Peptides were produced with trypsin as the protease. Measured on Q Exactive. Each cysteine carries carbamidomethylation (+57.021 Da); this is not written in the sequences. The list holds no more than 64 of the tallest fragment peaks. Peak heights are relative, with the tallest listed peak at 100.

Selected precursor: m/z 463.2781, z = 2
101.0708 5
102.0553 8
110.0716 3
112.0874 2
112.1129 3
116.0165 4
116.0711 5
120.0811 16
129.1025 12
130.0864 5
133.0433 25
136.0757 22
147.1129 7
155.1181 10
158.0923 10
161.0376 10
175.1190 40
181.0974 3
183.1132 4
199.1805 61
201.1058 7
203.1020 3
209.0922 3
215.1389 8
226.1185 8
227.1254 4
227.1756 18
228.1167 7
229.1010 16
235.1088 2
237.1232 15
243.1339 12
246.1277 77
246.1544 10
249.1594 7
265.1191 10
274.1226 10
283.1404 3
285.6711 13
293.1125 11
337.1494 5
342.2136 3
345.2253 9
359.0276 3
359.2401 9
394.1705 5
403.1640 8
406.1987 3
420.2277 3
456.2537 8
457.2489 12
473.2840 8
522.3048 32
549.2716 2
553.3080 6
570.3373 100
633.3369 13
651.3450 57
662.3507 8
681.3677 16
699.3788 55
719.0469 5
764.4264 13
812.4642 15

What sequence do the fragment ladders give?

For the precursor at m/z 463.2781 in charge state 2+, the neutral mass is 924.542 Da.

With water plus a proton (19.018) as the starting point, the y ladder from the C-terminus reads:
y1 175.1190: +156.1012 = R
y3 345.2253: +170.1063 = a gap that may be A + V, or G + L/I (this step gives no order)
y4 473.2840: +128.0587 = Q
y5 570.3373: +97.0533 = P
y6 699.3788: +129.0415 = E
y7 812.4642: +113.0854 = L/I
How far from the last y ion to MH+? 113.08 = L/I

Partial sequence: LLEPQ(170.1063 Da)R. L is written for L/I.

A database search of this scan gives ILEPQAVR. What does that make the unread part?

170.1063 = AV (calculated 170.106)
Its calculated mass is 924.539 Da, and the precursor gives 924.542.

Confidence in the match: 0.99
Fragment assignments: y1 = 175.1190; y3 = 345.2253; y4 = 473.2840; y5 = 570.3373; y5^2+ = 285.6711; y6 = 699.3788; y7 = 812.4642; b2 = 227.1756; y1-17 = 158.0923; y4-17 = 456.2537; y5-17 = 553.3080; y6-18 = 681.3677; a2 = 199.1805; int(LE-28) = 215.1389; int(PQ) = 226.1185; int(LE) = 243.1339; Imm-Q = 101.0708; Imm-E = 102.0553; Imm-R-17 = 112.0874
Likely co-fragmented peptide: CLEYIAR (2+), giving y2 = 246.1544; b2 = 274.1226; y3 = 359.2401; b3 = 403.1640; y4 = 522.3048; y5 = 651.3450; y6 = 764.4264